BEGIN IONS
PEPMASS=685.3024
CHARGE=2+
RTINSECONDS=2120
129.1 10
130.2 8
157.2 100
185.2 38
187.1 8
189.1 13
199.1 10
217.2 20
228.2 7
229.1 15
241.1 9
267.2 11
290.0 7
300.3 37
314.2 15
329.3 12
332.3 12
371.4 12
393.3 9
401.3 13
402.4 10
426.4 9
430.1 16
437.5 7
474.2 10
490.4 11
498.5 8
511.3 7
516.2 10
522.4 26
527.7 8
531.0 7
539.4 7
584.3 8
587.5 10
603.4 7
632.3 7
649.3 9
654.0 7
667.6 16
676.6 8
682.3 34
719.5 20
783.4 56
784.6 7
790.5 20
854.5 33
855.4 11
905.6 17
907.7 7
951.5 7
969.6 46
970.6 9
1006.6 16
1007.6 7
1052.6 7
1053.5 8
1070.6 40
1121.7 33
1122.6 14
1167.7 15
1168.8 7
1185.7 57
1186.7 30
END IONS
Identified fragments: 393.3 is y3+, 522.4 is y4+, 682.3 is y5+, 783.4 is y6+, 854.5 is y7+, 969.6 is y8+, 1070.6 is y9+, 1185.7 is y10+, 185.2 is b2+, 300.3 is b3+, 401.3 is b4+, 516.2 is b5+, 587.5 is b6+, 129.1 is y1-H2O+, 228.2 is y2-H2O+, 951.5 is y8-H2O+, 1052.6 is y9-H2O+, 1053.5 is y9-NH3+, 498.5 is b5-H2O+, 157.2 is a2+, 676.6 is precursor-H2O++, 784.6 is y6+ 13C, 855.4 is y7+ 13C, 970.6 is y8+ 13C, 1186.7 is y10+ 13C
Shortlist:
  ALDTDATC(+57.02)EM(+15.99)VK (99%)
Mods: carbamidomethylation on C8 and oxidation on M10; Theoretical neutral mass: 1368.5901 Da; Precursor error: +0.1 ppm; Bond coverage: 8 of 11; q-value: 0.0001; Residues the ladder does not order: A1-L2, M10-K12

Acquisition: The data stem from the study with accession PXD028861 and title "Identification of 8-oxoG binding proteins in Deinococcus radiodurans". Sample organism: Deinococcus radiodurans R1 = ATCC 13939 = DSM 20539. Digestion was done with trypsin. Fragmentation type: HCD. Fragment masses are of low resolution, good to about 0.5 m/z.